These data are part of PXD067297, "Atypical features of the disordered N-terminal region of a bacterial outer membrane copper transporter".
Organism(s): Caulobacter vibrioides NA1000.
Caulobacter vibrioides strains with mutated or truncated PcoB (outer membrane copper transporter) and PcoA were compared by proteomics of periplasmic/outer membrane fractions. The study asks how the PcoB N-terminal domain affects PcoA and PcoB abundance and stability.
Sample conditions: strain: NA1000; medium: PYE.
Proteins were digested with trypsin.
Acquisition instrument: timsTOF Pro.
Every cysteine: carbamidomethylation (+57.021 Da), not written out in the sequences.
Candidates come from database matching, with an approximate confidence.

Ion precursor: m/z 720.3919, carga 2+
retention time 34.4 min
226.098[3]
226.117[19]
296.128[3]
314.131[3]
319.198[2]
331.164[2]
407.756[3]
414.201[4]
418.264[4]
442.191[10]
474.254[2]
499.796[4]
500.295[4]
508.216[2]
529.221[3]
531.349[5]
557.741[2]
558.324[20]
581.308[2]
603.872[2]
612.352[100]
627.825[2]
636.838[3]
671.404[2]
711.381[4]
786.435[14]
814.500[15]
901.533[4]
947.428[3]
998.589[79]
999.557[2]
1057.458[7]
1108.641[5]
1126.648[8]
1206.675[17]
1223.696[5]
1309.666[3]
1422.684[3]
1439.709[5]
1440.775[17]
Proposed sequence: SEPQPSPSVLTGLK, 0.99
Modified residues: none
Calculated monoisotopic mass: 1438.7668 Da
Precursor error: +1.7 ppm
Neutral mass: 1438.769 Da
Peptide ends: one end was not made by the enzyme
Order not fixed by the main ion series: S1-E2, P7-V9, T11-K14
Fragment ions: 226.12 internal-PQ, 314.13 b3, 407.76 y8^2, 418.26 y4, 442.19 b4, 499.80 y10^2, 500.30 y10^2 isotope, 531.35 y5, 612.35 y12^2, 711.38 prec-18^2, 814.50 y8, 901.53 y9, 998.59 y10, 1108.64 y11-18, 1126.65 y11, 1206.68 y12-17, 1223.70 y12